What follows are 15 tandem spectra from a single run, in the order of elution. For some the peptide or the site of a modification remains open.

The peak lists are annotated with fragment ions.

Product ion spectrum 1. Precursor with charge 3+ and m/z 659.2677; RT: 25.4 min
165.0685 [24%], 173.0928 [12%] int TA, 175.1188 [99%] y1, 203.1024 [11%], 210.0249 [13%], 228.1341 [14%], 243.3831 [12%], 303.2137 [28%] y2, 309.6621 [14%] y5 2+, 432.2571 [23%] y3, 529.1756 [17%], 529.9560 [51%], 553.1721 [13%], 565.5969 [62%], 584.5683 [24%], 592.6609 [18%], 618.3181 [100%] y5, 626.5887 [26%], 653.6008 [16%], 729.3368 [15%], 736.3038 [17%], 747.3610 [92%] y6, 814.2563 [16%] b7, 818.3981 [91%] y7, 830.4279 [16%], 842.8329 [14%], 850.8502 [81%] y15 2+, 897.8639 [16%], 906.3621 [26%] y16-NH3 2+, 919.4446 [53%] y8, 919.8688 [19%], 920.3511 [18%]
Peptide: M(+15.99)QNDSAENETAEGEEKR + a sodium ion in place of a proton (+21.982 Da) (site open) (fairly high)
Taxon: Mus musculus

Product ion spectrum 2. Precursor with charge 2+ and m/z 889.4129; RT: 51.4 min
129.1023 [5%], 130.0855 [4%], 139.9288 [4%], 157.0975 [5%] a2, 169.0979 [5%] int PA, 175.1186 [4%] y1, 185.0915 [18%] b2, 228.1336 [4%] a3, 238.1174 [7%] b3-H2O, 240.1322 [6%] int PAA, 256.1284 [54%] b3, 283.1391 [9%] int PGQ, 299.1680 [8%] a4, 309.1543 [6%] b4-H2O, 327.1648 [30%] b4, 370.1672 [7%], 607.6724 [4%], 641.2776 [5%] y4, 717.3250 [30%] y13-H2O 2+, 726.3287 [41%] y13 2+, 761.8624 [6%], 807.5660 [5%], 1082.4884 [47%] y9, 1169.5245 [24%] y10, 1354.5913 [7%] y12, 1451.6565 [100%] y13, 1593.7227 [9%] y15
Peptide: SPAAPGQSPTGSVC(+57.02)YE(+14.02)R (fairly high)
Share of listed intensity explained: 92%
Taxon: Mus musculus

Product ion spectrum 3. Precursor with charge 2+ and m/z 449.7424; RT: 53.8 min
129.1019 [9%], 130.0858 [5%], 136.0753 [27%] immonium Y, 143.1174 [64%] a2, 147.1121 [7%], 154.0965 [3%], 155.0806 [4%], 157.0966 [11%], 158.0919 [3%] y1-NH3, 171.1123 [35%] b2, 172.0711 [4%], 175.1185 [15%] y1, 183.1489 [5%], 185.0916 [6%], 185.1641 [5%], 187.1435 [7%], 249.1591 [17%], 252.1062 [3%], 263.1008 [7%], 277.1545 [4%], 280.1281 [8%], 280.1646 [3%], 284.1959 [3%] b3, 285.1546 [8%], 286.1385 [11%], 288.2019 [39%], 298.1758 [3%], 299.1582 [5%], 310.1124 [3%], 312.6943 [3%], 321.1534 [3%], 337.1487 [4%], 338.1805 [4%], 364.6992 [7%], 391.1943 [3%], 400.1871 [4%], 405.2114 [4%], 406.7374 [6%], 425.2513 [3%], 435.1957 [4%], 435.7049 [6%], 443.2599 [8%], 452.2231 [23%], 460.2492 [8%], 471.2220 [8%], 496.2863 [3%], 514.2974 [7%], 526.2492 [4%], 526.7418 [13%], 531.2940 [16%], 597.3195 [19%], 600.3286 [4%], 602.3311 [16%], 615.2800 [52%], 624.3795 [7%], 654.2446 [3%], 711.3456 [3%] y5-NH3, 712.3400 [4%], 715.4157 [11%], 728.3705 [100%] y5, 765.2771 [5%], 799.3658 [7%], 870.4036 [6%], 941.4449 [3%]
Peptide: GILSYW(+3.99)R (low) / GILYSW(+3.99)R (very low)

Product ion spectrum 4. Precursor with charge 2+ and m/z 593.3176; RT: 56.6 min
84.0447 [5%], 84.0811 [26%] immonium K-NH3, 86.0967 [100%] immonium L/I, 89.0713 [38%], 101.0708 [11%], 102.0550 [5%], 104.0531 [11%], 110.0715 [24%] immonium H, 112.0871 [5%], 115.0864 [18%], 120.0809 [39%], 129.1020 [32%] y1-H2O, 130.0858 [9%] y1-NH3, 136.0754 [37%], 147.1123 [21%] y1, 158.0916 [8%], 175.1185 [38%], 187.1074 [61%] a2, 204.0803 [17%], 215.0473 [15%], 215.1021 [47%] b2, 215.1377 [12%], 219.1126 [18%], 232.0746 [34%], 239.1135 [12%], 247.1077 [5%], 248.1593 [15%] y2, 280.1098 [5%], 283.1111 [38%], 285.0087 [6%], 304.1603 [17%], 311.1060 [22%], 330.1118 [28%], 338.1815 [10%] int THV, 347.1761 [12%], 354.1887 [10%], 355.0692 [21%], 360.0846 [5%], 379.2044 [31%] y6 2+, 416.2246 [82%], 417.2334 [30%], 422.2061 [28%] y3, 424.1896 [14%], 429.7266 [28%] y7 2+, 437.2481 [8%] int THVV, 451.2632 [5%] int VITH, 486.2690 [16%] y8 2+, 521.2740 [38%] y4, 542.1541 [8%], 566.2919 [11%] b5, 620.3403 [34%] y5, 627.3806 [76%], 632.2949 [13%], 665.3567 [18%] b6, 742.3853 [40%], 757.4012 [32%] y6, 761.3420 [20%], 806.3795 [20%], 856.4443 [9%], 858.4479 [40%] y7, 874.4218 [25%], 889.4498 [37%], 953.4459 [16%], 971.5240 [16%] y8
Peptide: DVITHVVC(+71.04)TK (fairly high)
Share of listed intensity explained: 42%
Taxon: Mus musculus

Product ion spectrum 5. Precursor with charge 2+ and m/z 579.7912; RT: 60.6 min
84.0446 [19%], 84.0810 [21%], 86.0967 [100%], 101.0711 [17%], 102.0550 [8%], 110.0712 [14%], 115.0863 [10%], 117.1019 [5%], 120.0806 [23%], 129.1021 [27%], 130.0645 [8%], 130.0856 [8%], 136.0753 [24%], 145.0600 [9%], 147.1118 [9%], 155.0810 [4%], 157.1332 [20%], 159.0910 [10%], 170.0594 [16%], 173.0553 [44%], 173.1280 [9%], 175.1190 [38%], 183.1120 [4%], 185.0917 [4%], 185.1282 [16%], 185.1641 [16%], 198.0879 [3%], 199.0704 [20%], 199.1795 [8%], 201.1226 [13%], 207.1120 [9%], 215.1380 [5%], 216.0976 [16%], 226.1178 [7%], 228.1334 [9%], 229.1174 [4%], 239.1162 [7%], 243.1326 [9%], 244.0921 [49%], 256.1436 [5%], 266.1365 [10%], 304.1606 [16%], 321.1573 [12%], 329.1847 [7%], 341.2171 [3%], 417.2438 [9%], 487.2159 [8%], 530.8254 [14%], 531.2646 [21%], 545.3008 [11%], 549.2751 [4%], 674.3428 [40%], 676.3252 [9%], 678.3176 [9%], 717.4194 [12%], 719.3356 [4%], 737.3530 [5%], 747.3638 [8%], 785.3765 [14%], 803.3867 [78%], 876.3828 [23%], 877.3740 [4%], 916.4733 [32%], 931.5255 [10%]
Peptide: not identified

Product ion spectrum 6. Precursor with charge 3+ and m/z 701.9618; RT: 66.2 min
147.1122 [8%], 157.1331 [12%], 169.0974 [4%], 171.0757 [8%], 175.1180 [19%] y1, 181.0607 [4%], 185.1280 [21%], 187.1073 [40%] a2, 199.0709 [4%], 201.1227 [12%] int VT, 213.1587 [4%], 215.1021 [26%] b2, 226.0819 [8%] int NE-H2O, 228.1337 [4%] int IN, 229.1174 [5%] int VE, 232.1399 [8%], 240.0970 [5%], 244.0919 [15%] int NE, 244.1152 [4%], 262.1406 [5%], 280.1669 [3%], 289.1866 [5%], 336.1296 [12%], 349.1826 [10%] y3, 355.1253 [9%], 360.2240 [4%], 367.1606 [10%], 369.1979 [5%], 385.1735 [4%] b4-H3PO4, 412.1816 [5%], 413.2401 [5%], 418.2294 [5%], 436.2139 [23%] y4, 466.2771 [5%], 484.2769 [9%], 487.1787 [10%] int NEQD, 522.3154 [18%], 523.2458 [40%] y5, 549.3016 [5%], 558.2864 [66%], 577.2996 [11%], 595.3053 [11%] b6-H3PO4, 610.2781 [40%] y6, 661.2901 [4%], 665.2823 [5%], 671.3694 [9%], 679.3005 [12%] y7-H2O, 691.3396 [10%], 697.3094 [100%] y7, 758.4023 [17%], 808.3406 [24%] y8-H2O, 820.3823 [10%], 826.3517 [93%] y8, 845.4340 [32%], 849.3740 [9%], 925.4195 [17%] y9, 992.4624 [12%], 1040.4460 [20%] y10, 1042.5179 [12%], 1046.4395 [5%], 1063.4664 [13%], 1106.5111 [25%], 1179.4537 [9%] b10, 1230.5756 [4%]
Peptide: DVTS(+79.97)PINEQDVESSSSSSR (fairly high) / DVT(+79.97)SPINEQDVESSSSSSR (very low)
Share of listed intensity explained: 56%
Taxon: Mus musculus

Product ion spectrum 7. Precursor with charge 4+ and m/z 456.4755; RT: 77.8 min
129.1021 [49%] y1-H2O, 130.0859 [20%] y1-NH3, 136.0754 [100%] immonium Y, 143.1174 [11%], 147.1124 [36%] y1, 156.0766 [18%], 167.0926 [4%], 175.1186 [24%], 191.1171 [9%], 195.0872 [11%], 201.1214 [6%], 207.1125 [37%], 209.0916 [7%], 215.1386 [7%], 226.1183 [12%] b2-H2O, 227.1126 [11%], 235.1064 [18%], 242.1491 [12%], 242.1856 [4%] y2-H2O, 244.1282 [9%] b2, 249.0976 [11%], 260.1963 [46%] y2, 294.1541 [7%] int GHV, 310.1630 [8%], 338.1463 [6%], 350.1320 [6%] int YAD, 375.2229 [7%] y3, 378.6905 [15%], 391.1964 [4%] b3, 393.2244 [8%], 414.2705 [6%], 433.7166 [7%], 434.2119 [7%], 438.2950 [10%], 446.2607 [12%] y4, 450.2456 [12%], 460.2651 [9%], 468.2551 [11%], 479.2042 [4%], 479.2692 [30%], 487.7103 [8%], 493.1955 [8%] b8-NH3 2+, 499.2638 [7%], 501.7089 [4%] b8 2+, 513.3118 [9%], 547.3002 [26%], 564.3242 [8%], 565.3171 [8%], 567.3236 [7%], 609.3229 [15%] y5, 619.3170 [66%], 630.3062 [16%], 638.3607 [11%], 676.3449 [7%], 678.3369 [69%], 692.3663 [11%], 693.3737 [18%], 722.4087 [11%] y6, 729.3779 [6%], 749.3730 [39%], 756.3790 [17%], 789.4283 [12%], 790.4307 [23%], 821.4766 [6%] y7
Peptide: DKFNEC(+71.04)GHVLYADIK (medium)

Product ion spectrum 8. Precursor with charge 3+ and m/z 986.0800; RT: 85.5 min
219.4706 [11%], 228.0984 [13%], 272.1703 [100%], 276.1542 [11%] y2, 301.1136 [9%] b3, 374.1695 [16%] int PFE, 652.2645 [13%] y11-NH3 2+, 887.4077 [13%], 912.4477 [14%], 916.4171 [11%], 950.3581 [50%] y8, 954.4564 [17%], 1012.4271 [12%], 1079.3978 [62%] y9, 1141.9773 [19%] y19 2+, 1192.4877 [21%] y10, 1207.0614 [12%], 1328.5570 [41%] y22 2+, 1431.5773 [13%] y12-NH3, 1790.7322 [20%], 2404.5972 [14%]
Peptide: GENPFEIQ(+0.98)DHPQDQQIEGDEEDEEK (very low) / GENPFEIQDHPQ(+0.98)DQQIEGDEEDEEK (very low) / GENPFEIQDHPQDQ(+0.98)QIEGDEEDEEK (very low) / GENPFEIQDHPQDQQ(+0.98)IEGDEEDEEK (very low)

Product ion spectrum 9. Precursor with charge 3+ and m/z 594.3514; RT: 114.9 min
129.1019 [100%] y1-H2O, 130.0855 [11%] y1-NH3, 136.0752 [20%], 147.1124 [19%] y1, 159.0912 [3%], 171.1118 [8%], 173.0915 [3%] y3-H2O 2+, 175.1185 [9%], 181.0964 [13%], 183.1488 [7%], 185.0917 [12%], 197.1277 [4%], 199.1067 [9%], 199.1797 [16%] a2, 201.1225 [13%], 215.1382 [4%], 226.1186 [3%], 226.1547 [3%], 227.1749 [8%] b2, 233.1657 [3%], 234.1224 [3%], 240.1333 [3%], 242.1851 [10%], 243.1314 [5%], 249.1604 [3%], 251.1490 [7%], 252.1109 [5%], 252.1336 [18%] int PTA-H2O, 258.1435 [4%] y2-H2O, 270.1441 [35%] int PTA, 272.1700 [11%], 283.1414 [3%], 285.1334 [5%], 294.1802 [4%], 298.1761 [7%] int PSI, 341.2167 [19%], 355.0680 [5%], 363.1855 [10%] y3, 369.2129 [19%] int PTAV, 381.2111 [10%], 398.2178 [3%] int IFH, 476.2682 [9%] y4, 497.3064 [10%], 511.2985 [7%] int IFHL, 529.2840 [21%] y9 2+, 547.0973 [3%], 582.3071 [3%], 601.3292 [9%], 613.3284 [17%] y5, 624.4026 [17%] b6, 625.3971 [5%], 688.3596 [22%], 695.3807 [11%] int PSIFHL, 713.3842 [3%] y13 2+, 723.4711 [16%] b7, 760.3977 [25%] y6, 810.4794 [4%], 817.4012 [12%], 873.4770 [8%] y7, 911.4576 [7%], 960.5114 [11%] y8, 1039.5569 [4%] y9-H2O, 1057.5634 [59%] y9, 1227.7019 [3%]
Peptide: LLKPTAVPSIFHLSEK selected as M+1 (high)
Share of listed intensity explained: 62%
Taxon: Mus musculus

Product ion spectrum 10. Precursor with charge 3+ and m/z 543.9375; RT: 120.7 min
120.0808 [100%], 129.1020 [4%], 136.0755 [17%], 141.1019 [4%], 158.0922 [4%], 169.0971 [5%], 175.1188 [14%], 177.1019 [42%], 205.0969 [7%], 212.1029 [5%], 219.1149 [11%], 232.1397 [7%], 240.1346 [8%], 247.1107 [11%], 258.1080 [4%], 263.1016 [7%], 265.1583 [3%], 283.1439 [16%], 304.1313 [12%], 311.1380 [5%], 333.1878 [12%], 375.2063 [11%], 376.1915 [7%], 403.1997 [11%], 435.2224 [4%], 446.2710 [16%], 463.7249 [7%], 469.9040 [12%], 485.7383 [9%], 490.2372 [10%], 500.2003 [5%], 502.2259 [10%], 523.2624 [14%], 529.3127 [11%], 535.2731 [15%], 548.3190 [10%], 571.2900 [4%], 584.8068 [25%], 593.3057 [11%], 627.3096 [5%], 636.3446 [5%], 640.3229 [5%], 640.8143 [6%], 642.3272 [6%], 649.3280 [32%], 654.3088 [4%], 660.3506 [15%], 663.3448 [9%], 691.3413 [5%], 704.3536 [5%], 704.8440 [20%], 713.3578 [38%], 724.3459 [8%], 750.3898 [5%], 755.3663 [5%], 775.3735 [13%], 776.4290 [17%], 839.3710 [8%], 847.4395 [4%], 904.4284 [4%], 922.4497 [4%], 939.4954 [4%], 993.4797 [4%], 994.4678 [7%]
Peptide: none found

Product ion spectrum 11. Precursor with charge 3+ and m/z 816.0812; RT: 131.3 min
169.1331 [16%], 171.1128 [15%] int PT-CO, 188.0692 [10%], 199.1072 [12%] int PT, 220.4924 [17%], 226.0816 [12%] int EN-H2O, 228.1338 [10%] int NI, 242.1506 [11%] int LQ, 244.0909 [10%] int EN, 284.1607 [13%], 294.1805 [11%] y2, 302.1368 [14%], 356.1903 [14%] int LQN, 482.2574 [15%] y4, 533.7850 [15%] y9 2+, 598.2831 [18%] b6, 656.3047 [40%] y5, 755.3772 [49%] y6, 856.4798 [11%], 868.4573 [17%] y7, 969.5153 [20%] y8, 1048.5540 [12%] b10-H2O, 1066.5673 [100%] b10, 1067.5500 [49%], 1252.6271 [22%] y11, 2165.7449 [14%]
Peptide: ASENPVLQNIQADPTIVC(+71.04)TSFK (low)

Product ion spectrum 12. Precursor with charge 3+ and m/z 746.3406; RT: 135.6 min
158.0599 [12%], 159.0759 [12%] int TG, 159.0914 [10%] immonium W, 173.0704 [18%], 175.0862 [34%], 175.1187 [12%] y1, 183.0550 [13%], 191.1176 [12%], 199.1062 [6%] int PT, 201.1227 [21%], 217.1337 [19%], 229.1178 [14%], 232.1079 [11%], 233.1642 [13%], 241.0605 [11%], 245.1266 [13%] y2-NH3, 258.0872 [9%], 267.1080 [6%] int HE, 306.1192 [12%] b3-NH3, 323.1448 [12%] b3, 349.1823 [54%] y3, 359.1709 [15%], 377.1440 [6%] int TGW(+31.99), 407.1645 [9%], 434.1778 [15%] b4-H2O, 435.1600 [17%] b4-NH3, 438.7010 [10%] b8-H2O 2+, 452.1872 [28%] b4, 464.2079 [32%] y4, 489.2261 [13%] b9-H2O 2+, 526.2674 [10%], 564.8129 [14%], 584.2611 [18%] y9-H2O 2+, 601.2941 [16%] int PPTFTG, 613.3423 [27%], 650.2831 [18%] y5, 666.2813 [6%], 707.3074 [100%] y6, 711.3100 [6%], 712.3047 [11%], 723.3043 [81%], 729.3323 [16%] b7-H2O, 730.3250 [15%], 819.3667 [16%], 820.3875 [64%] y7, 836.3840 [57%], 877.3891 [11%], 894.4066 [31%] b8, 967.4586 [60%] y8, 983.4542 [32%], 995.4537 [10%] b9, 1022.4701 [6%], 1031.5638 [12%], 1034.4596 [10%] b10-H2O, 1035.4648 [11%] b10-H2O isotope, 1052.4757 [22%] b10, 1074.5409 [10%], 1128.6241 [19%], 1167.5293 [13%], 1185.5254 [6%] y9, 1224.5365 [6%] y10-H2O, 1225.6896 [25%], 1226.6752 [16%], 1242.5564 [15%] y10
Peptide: QGHEPPTFTGW(+31.99)FLGWDSSR (fairly high)
Share of listed intensity explained: 53%
Taxon: Mus musculus

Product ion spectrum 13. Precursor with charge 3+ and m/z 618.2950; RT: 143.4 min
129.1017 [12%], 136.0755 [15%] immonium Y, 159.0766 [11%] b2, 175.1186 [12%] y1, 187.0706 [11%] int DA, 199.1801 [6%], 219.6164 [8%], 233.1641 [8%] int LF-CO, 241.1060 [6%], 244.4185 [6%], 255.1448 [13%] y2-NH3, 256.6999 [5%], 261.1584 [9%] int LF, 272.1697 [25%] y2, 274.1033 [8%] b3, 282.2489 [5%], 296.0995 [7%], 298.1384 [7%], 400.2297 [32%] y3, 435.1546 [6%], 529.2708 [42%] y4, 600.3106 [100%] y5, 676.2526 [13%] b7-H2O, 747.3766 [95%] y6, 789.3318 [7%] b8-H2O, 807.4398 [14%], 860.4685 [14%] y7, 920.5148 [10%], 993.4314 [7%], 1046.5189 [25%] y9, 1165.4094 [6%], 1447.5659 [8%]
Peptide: TGDAYDAIGELFAEQPR (high)
Share of listed intensity explained: 79%
Taxon: Mus musculus
Specificity: one end was not made by the enzyme

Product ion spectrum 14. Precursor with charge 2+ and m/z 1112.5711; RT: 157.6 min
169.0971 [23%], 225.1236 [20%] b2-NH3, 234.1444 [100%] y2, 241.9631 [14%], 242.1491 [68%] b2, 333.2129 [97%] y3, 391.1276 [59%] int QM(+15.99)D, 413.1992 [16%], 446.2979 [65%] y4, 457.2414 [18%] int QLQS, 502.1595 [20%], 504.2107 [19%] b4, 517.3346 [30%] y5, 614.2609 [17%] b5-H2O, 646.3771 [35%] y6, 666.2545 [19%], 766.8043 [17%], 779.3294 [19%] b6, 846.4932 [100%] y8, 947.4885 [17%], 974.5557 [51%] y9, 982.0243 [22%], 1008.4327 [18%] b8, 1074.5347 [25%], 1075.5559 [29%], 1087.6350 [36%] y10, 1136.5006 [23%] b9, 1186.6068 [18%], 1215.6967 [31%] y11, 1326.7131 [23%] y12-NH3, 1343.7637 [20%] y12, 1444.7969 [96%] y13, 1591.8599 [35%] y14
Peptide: IQM(+15.99)DQFTQQLQSLEALVSK selected as M+1 (high)
Share of listed intensity explained: 82%
Taxon: Mus musculus

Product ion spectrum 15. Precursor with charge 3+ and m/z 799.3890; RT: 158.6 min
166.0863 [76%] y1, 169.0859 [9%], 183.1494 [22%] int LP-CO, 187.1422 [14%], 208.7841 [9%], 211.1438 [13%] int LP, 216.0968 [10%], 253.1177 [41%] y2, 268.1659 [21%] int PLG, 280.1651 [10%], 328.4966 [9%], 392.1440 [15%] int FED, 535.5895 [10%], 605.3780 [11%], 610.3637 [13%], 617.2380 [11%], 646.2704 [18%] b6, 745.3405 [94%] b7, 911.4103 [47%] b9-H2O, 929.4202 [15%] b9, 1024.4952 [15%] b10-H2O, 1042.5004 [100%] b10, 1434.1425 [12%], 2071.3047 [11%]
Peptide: KADDSEVPSLPLGLTGAFEDTSF (fairly high)
Share of listed intensity explained: 79%
Taxon: Mus musculus
Specificity: one end was not made by the enzyme

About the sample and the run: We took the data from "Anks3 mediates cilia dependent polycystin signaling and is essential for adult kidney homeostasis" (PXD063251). Origin (species): Mus musculus. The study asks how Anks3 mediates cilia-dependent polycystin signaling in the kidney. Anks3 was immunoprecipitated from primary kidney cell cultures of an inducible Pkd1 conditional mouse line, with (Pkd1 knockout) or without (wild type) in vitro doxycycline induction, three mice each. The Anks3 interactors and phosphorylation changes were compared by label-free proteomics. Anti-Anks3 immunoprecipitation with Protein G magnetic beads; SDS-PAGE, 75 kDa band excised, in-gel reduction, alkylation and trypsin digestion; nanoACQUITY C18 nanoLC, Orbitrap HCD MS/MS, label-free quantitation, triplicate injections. Conditions of this sample: strain: Pkd1 flox/flox; Pax8rtTA; TetOCre; material: primary kidney cell culture; extract: anti-Anks3 immunoprecipitate, 75 kDa gel band. Proteolysis: trypsin. For these measurements the instrument was Q Exactive Plus.